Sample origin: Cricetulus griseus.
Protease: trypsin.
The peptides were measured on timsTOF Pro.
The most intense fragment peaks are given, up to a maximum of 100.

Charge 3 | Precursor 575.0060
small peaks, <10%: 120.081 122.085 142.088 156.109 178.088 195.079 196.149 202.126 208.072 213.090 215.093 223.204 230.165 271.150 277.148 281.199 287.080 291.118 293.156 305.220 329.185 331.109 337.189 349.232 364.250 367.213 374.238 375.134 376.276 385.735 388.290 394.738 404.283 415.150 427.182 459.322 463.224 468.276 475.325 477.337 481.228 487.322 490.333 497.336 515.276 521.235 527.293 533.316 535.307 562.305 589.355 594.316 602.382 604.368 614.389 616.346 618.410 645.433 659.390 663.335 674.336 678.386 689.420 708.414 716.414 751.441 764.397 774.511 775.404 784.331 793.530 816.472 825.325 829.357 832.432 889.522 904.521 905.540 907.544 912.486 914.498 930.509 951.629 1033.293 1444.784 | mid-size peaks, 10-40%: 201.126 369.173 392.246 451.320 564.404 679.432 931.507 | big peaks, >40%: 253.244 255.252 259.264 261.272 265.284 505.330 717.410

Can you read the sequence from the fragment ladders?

Precursor record: m/z 575.0060 | charge 3+ | neutral mass 1721.996 Da.

The y series goes from the C-terminus, and its starting value is water plus a proton (19.018):
y1 451.320: +432.302 = K(+304.21)
y2 564.404: +113.084 = L/I
y3 679.432: +115.028 = D
y5 907.544: +228.112 = perhaps D + L/I, or E + V, or M + P (order unknown)
The whole peptide (MH+) lies 815.46 above the last y ion, matching unidentified residues

b ladder, read from the N-terminal end, beginning with a proton (1.007):
b1 392.246: +391.239 = S with the terminal +304.21
b2 505.330: +113.084 = L/I
b3 602.382: +97.052 = P
b4 717.410: +115.028 = D
b5 816.472: +99.062 = V
b6 931.507: +115.035 = D

Between the cleavages of b 931.507 and y 679.432, by the precursor mass: 113.07 = L/I

We match the spectrum to [TMTpro]-SLPDVDLDLK[TMTpro], calculated mass 1722.006 Da. Note that the steps do not separate L from I.

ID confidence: 99%
Matched peaks: a1+ = 364.250, b1+ = 392.246, int PDVD = 427.182, y1+ = 451.320, a2+ = 477.337, b2-H2O+ = 487.322, b2+ = 505.330, y2+ = 564.404, b3+ = 602.382, y3+ = 679.432, a4+ = 689.420, b4+ = 717.410, y4-H2O+ = 774.511, b5+ = 816.472, y5+ = 907.544, b6+ = 931.507